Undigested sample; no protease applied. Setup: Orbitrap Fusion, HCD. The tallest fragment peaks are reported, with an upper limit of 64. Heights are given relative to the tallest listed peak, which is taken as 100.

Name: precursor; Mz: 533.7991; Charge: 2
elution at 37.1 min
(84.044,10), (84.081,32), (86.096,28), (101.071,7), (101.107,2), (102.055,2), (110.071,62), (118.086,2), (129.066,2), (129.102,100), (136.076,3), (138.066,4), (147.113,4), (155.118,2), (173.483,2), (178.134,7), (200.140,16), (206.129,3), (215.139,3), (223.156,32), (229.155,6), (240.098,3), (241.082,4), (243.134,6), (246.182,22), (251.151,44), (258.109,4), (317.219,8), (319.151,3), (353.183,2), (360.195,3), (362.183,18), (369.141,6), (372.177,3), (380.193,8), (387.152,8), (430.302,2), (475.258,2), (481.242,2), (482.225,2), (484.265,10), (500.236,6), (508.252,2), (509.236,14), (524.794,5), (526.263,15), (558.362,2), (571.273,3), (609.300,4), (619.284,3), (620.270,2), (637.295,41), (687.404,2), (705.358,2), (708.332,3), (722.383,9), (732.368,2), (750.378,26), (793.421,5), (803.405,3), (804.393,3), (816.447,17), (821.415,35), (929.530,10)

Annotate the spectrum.
118.086 = y1, 246.182 = y2, 317.219 = y3, 430.302 = y4, 558.362 = y5, 687.404 = y6, 816.447 = y7, 929.530 = y8, 251.151 = b2, 380.193 = b3, 509.236 = b4, 637.295 = b5, 319.151 = b5++, 750.378 = b6, 821.415 = b7, 475.258 = b8++, 229.155 = y2-NH3, 362.183 = b3-H2O, 619.284 = b5-H2O, 620.270 = b5-NH3, 732.368 = b6-H2O, 803.405 = b7-H2O, 804.393 = b7-NH3, 223.156 = a2, 481.242 = a4, 609.300 = a5, 722.383 = a6, 793.421 = a7, 524.794 = p-H2O++, 200.140 = internal AK, 215.139 = internal LE-CO, 240.098 = internal EQ-H2O, 243.134 = internal LE, 258.109 = internal EQ, 369.141 = internal EEQ-H2O, 372.177 = internal LEE, 387.152 = internal EEQ, 500.236 = internal LEEQ, 84.044 = imm(E-H2O), 84.081 = imm(K-NH3), 86.096 = imm(L/I), 101.071 = imm(Q), 101.107 = imm(K), 102.055 = imm(E), 110.071 = imm(H)

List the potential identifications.
HLEEQIAKV (prob. 99%)

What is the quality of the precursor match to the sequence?
Computed m/z 533.7982, giving +1.7 ppm error.

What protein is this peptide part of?
Kinetochore protein NDC80 homolog (NDC80, O14777), residues 599 to 607.

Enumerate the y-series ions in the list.
y1, y2, y3, y4, y5, y6, y7 and y8.

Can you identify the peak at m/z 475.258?
m/z 475.258 corresponds to b8++, i.e. the first 8 residues (HLEEQIAK), charge 2+.